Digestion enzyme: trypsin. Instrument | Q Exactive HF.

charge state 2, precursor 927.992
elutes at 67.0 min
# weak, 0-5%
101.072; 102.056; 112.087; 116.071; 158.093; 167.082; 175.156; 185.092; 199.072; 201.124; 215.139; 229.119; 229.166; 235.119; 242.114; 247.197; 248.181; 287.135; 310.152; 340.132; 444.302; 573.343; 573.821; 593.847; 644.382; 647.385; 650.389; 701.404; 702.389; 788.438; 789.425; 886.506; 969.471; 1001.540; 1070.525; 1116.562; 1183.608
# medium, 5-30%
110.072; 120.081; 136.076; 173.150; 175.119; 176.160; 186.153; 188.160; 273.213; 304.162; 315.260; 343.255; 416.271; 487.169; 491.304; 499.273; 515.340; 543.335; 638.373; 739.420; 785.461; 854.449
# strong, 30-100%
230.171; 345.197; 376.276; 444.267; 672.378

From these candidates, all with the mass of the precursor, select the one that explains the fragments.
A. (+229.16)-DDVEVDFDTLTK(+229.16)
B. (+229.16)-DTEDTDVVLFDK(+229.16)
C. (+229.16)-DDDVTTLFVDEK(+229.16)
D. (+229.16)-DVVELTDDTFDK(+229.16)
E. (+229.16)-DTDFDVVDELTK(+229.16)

Candidate D: (+229.16)-DVVELTDDTFDK(+229.16). In terms of matched b and y ions, the counts are 2 for A, 4 for B, 2 for C, 16 for D and 2 for E.

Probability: 0.99
Peak identities: 102.056 immonium E, 120.081 immonium F, 201.124 int(VE-CO), 215.139 int(LT), 229.119 int(VE), 230.171 tag ion, 345.197 b1, 376.276 y1, 416.271 a2, 444.267 b2, 491.304 y2, 515.340 a3, 543.335 b3, 638.373 y3, 644.382 a4, 672.378 b4, 739.420 y4, 785.461 b5, 854.449 y5, 886.506 b6, 969.471 y6, 1001.540 b7, 1070.525 y7, 1116.562 b8, 1183.608 y8